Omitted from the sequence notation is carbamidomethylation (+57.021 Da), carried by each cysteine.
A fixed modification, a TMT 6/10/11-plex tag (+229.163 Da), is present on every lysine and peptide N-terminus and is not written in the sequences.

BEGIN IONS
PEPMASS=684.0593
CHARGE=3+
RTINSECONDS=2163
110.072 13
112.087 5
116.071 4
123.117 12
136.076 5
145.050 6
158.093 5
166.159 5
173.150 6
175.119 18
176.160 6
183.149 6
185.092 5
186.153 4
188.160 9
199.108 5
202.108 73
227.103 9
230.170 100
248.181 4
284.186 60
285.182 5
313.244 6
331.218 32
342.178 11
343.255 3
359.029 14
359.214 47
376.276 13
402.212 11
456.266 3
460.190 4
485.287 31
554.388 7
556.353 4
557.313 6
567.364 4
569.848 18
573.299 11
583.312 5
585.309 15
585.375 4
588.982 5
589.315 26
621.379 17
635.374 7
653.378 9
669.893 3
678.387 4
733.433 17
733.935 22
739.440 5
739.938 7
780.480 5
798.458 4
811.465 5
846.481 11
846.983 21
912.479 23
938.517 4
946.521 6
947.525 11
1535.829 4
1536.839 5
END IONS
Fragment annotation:
175.119 → y1
573.299 → y5
912.479 → y8
635.374 → y9²⁺
733.433 → y11²⁺
359.214 → b1
456.266 → b2
585.309 → b3
569.848 → b6²⁺
739.440 → b9²⁺
846.481 → b11²⁺
158.093 → y1-NH3
342.178 → y3-NH3
331.218 → a1
557.313 → a3
678.387 → precursor-NH3³⁺
554.388 → internal PVK
780.480 → internal PEPVK
112.087 → imm. R-NH3
230.170 → cleaved tag
733.935 → y11²⁺ isotope
739.938 → b9²⁺ isotope
846.983 → b11²⁺ isotope
Proposed sequence: EPEPVKPLEE(+14.02)APSR 85%
Elemental formula: C86[13C]8H154N20[15N]2O28 | Error: +2.4 ppm | Backbone bonds with an ion: 8 of 13 | Organism: Mus musculus | Observed mass: 2049.156 Da | Order taken from the database: P4-V5, P7-E9, E10-A11, P12-S13

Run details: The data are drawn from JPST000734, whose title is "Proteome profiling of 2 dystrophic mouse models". Organism(s): Mus musculus. Proteolysis: trypsin. Spectra from Q Exactive, fragmentation method HCD.